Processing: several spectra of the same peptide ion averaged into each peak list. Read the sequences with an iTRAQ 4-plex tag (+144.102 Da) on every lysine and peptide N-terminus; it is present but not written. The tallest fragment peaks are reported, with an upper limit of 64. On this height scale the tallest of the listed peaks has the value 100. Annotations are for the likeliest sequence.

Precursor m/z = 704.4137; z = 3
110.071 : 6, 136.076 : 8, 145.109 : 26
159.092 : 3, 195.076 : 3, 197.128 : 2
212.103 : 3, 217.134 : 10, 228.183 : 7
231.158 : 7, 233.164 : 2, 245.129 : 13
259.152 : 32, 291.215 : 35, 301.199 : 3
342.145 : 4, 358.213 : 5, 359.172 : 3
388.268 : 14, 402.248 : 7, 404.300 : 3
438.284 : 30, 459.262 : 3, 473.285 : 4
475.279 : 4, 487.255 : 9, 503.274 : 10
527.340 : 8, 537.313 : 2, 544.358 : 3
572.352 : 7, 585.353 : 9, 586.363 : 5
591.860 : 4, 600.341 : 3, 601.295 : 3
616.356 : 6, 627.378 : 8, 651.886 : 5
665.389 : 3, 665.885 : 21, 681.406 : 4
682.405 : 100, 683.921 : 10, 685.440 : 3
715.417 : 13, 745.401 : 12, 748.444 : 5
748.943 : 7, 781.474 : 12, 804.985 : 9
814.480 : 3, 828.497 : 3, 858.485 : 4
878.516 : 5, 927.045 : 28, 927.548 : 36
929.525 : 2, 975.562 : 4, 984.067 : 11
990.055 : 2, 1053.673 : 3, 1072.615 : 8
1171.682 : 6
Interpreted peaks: y4 682.41; y13(2+) 13C 927.55; y1 291.22; b1 259.15; y2 438.28; y13(2+) 927.05; tag ion 145.11; b9(2+) 665.89; int PF 245.13; b10(2+) 715.42; y5 781.47; b5 745.40; b3 503.27; y9(2+) 683.92; int PF-CO 217.13; y3 585.35; int PFLE 487.26; y11(2+) 804.99; y6(2+) 527.34; y8(2+) 627.38; a1 231.16; int AEKV 572.35; int EK 402.25; y10(2+) 13C 748.94; b4 616.36; int IAEK 586.36; y10(2+) 748.44; int PFL 358.21; y12(2+) 878.52; a3 475.28; b6 858.49; int AEK 473.29; y7(2+) 591.86; int PFLEI 600.34; y6 1053.67; b7 929.53; int VP 197.13
Candidates:
#1 NPFLEIAEKVPFFK (near certain)
Modified residues: only the fixed ones
Formula: C95[13C]9H159N20[15N]3O23
Cleavages seen: 13 of 13
Stretches of unproven order: none

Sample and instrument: Organism: Plasmodium falciparum. The fragmentation method was HCD.